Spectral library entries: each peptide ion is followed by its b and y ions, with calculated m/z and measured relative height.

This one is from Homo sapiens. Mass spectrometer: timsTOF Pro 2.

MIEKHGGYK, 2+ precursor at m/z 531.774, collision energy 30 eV
BEGIN PEAKS
• 374.174,959 [b(3)]
• 424.219,599 [y(4)]
• 561.278,929 [y(5)]
• 639.328,729 [b(5)]
• 689.373,529 [y(6)]
• 696.350,799 [b(6)]
• 818.416,999 [y(7)]
• 916.435,509 [b(8)]
• 931.500,460 [y(8)]
END PEAKS

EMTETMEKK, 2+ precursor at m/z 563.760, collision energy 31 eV
BEGIN PEAKS
• 261.090,187 [b(2)]
• 275.208,261 [y(2)]
• 362.138,159 [b(3)]
• 404.250,195 [y(3)]
• 491.181,167 [b(4)]
• 535.291,511 [y(4)]
• 592.228,187 [b(5)]
• 636.339,480 [y(5)]
• 723.269,236 [b(6)]
• 765.381,395 [y(6)]
• 866.429,999 [y(7)]
• 980.406,123 [b(8)]
• 997.469,343 [y(8)]
END PEAKS

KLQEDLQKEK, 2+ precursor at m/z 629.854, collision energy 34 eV
BEGIN PEAKS
• 276.155,669 [y(2)]
• 370.245,402 [b(3)]
• 532.309,876 [y(4)]
• 614.314,546 [b(5)]
• 727.398,206 [b(6)]
• 760.420,803 [y(6)]
• 855.457,556 [b(7)]
• 889.463,556 [y(7)]
• 983.552,999 [b(8)]
• 1017.521,412 [y(8)]
• 1112.595,546 [b(9)]
• 1130.605,515 [y(9)]
END PEAKS

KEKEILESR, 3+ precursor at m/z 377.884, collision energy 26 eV
BEGIN PEAKS
• 258.145,902 [b(2)]
• 262.151,999 [y(2)]
• 371.229,846 [b(6) 2+]
• 391.194,708 [y(3)]
• 504.278,943 [y(4)]
• 628.366,569 [b(5)]
• 746.404,583 [y(6)]
END PEAKS